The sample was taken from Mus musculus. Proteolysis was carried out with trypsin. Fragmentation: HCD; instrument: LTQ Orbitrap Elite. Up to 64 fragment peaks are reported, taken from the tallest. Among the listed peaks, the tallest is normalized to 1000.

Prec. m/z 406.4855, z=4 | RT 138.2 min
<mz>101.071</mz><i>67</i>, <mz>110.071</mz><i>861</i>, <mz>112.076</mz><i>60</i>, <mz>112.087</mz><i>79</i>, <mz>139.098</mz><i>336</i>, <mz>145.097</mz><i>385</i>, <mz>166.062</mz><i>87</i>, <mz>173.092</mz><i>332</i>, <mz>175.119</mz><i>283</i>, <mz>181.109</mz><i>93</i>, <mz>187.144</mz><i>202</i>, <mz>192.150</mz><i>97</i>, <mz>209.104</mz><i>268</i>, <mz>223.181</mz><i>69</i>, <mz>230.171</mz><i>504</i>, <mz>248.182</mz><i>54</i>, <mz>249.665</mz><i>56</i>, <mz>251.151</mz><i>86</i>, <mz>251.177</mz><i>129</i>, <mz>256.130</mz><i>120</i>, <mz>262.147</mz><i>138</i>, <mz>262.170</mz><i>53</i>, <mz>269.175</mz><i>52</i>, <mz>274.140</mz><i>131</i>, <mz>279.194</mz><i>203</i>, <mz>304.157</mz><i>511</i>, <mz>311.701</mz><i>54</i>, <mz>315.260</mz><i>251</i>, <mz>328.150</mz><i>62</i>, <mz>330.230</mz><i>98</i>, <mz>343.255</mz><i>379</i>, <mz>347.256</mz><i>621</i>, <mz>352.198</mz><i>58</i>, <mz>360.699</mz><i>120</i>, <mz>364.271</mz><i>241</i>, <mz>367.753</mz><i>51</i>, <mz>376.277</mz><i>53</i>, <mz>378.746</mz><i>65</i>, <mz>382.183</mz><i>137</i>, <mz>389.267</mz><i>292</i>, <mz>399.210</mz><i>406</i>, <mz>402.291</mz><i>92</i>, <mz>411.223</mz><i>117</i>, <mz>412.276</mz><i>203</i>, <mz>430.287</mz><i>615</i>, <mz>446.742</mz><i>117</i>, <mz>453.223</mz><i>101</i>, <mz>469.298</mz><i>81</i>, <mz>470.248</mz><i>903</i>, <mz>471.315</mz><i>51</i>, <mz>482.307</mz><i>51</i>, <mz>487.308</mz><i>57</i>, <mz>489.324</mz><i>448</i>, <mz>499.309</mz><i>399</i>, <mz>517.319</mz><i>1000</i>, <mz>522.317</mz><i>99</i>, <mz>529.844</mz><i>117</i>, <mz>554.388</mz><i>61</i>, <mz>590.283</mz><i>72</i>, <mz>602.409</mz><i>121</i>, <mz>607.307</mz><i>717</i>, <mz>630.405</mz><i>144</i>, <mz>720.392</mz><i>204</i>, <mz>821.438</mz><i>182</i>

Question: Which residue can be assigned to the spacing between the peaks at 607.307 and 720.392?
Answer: The match is leucine or isoleucine (L/I): gap 113.085, residue mass 113.084.

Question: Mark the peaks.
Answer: 110.071 = Imm-H, 112.087 = Imm-R-NH3, 145.097 = internal-TA-CO, 173.092 = internal-TA, 175.119 = y1, 181.109 = internal-HA-CO, 209.104 = internal-HA, 230.171 = whole tag, 251.151 = internal-LH, 256.130 = internal-TAT-H2O, 274.140 = internal-TAT, 304.157 = y5²⁺, 315.260 = a1, 343.255 = b1, 352.198 = internal-TLH, 360.699 = y6²⁺, 382.183 = y3-NH3, 399.210 = y3, 402.291 = a2, 411.223 = y7²⁺, 412.276 = b2-H2O, 430.287 = b2, 446.742 = y8²⁺, 453.223 = y4-NH3, 470.248 = y4, 489.324 = a3, 499.309 = b3-H2O, 517.319 = b3, 590.283 = y5-NH3, 602.409 = a4, 607.307 = y5, 630.405 = b4, 720.392 = y6, 821.438 = y7

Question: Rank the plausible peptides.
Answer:
#1 (+229.16)-ISSLTATLHAHSR (prob. 99%)

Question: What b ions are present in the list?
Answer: b1, b2, b3 and b4.

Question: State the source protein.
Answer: Nucleolar protein 12 (Nol12, Q8BG17), residues 163 to 175.

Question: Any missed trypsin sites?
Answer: None present.